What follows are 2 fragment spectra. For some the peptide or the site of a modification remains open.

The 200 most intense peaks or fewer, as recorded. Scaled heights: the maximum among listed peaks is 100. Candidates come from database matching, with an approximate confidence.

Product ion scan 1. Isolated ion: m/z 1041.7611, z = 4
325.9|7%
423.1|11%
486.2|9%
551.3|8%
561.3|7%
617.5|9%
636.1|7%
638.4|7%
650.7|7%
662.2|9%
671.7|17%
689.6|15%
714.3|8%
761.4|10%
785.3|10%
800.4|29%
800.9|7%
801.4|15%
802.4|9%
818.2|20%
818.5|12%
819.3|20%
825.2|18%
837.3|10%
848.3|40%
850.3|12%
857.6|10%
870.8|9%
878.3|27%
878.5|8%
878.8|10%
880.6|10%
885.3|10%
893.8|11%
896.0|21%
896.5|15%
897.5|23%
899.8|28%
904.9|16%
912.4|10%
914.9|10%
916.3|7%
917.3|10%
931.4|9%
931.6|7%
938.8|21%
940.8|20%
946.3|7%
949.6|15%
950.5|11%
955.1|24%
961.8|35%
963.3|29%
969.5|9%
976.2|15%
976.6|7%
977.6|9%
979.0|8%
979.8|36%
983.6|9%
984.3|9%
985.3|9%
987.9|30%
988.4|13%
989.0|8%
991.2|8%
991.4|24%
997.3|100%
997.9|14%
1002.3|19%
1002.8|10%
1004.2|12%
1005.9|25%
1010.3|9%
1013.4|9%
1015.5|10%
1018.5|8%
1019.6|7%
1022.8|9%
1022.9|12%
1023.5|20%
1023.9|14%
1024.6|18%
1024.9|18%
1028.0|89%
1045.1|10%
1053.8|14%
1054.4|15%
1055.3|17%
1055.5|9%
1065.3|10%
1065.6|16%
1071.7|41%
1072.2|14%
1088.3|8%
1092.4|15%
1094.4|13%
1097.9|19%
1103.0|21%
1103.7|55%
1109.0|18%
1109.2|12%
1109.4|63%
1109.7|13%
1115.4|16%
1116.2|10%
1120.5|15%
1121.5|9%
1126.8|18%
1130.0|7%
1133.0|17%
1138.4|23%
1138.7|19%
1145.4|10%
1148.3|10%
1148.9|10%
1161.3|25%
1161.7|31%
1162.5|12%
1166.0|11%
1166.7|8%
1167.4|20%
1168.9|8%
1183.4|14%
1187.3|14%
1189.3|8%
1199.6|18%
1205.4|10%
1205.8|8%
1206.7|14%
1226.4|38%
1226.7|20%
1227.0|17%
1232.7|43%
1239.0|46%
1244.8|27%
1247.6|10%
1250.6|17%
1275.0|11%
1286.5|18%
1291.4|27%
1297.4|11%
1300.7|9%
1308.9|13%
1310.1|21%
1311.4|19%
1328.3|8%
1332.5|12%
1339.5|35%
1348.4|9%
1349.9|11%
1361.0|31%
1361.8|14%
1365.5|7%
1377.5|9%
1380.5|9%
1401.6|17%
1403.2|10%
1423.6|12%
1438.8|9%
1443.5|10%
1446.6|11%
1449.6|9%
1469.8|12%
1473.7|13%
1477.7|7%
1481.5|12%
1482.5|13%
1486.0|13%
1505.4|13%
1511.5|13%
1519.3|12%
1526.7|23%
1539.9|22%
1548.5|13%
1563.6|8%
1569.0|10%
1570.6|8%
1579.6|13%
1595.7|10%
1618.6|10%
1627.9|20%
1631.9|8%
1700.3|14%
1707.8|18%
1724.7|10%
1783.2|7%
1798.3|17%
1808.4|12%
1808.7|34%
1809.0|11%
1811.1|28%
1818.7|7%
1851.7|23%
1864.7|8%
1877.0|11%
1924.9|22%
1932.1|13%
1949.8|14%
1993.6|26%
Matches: none found

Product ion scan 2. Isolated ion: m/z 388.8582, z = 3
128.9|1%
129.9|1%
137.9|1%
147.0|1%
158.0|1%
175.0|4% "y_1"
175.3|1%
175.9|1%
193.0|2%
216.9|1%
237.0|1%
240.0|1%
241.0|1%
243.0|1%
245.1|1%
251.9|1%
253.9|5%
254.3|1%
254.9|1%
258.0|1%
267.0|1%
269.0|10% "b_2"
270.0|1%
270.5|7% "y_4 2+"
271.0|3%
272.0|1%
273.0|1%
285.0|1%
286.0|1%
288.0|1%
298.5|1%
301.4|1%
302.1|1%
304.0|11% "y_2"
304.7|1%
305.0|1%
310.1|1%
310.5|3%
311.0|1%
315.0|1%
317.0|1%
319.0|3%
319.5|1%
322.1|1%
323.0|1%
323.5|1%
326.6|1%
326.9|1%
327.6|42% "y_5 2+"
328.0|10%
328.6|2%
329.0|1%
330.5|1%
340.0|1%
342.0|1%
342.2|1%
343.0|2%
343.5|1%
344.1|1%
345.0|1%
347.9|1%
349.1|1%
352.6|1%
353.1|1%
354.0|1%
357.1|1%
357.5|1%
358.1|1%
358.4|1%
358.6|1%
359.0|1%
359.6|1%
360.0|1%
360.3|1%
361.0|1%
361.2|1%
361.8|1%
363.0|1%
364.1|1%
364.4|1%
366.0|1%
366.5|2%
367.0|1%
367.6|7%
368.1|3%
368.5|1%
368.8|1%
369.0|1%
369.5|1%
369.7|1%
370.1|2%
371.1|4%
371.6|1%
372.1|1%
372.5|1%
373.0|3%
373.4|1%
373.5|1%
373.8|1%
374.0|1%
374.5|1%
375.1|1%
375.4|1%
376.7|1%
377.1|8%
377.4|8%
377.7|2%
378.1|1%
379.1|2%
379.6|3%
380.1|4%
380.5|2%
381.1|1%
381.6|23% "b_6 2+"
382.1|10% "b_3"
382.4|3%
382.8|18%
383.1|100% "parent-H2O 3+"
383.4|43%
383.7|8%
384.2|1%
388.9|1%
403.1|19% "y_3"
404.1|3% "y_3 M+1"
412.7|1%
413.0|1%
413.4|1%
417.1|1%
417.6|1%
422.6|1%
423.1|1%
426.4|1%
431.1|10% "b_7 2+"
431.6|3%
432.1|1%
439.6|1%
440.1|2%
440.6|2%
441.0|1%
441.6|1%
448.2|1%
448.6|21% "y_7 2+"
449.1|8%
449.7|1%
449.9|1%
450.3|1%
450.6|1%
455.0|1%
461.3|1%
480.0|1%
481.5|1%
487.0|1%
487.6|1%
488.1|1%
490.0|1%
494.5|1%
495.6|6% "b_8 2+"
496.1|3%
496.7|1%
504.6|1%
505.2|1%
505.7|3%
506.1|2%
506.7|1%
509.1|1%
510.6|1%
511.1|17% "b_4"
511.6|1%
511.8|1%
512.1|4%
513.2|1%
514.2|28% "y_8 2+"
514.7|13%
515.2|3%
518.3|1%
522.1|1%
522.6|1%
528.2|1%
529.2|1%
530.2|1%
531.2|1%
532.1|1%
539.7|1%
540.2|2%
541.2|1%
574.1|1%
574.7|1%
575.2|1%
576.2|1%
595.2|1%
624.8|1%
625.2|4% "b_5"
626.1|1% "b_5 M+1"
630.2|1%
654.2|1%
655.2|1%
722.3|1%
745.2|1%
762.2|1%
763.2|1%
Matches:
1) HMLENHVER (99%)

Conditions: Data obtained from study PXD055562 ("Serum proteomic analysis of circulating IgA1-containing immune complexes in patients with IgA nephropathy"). This one is from Homo sapiens. The study asks which serum proteins travel with IgA1 in circulating immune complexes in IgA nephropathy. Serum IgA1 from patients and healthy controls was purified and separated by size exclusion chromatography into three molecular forms: immune complexes, polymeric IgA1 and monomeric IgA1. Each form was proteolytically digested and its proteome profiled by LC-MS. The protease used was trypsin. Which instrument and fragmentation? LTQ Orbitrap Velos and CID. Expect fragment mass errors of up to 0.5 m/z.